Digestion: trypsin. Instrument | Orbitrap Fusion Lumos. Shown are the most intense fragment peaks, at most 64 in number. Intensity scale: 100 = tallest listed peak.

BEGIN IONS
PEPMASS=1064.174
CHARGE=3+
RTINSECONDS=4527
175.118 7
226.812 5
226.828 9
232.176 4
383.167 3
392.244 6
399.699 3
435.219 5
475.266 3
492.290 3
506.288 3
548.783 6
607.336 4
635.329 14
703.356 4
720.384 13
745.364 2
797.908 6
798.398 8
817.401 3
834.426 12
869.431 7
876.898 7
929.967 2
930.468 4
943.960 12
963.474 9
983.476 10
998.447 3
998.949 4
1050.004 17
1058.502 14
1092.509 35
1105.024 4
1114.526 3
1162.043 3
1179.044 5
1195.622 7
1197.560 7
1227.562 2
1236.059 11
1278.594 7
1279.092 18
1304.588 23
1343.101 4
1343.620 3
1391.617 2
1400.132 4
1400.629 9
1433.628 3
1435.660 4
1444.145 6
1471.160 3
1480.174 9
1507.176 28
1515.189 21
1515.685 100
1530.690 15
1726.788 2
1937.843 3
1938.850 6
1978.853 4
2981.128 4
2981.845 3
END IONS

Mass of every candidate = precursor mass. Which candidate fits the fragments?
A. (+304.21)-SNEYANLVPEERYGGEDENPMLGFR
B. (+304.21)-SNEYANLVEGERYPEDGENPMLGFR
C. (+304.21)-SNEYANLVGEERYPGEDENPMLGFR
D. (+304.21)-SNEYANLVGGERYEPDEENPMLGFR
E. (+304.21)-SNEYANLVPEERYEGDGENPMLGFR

D fits best. Count of matched b and y ions: 19 for A, 19 for B, 20 for C, 27 for D and 19 for E.

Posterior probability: 99%
Peak labels: 175.12 y1 | 392.24 b1 | 475.27 y4-NH3 | 492.29 y4 | 506.29 b2 | 607.34 a3 | 635.33 b3 | 703.36 y6-NH3 | 720.38 y6 | 797.91 b12²⁺ | 798.40 b4 | 817.40 y7-NH3 | 834.43 y7 | 869.43 b5 | 876.90 y14²⁺ | 943.96 b14²⁺ | 963.47 y8 | 983.48 b6 | 998.45 y17²⁺ | 998.95 y17²⁺+i | 1050.00 b16²⁺ | 1058.50 prec-NH3³⁺ | 1092.51 y9 | 1114.53 b17²⁺ | 1179.04 b18²⁺ | 1195.62 b8 | 1227.56 b19-NH3²⁺ | 1236.06 b19²⁺ | 1278.59 y22²⁺ | 1279.09 y22²⁺+i | 1304.59 y11 | 1343.10 y23²⁺ | 1391.62 y24-NH3²⁺ | 1400.13 y24²⁺ | 1400.63 y24²⁺+i | 1433.63 y12 | 1938.85 y16 | 1978.85 y17-NH3